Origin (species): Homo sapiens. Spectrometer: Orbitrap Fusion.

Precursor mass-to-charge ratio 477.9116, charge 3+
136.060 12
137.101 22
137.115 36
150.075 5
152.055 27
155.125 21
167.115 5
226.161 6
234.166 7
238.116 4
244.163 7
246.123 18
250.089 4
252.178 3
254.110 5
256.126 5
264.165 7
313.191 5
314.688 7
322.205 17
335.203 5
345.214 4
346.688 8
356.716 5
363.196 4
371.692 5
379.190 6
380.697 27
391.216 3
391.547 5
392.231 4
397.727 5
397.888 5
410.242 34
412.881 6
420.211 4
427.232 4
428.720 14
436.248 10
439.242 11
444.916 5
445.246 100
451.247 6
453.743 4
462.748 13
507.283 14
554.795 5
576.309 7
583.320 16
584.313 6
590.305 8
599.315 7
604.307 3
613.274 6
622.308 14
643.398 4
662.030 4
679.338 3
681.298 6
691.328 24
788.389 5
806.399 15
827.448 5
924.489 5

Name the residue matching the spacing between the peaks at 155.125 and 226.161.
The two peaks differ by 71.036; this matches alanine (A), residue mass 71.037.

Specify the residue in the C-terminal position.
The residue is lysine (K).

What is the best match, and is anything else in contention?
R[+10.0083]PATADS[+79.9663]PK[+8.0142]PSAK[+8.0142] (99%)

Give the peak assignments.
y1-H2O (137.115) | y1 (155.125) | y2 (226.161) | int. PK[+8.0142] (234.166) | int. PSA-H2O (238.116) | int. PSA (256.126) | b2 (264.165) | y3 (313.191) | y6 2+ (322.205) | b3 (335.203) | y7-H3PO4 2+ (356.716) | y4-H2O (392.231) | y4 (410.242) | b4 (436.248) | precursor-H3PO4 3+ (445.246) | b9-H3PO4 2+ (462.748) | b5 (507.283) | y12-H3PO4 2+ (584.313) | b12-H3PO4 2+ (590.305) | b6 (622.308) | y6 (643.398) | b7-H3PO4 (691.328) | y8-H3PO4 (827.448) | b9-H3PO4 (924.489)

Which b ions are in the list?
b2, b3, b4, b5 and b6.

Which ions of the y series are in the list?
y1, y2, y3, y4 and y6.

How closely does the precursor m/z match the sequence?
m/z (calc) = 477.9116; error = 0.0 ppm.

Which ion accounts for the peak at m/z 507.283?
m/z 507.283 is due to b5, that is, the first 5 residues (RPATA), charge 1+.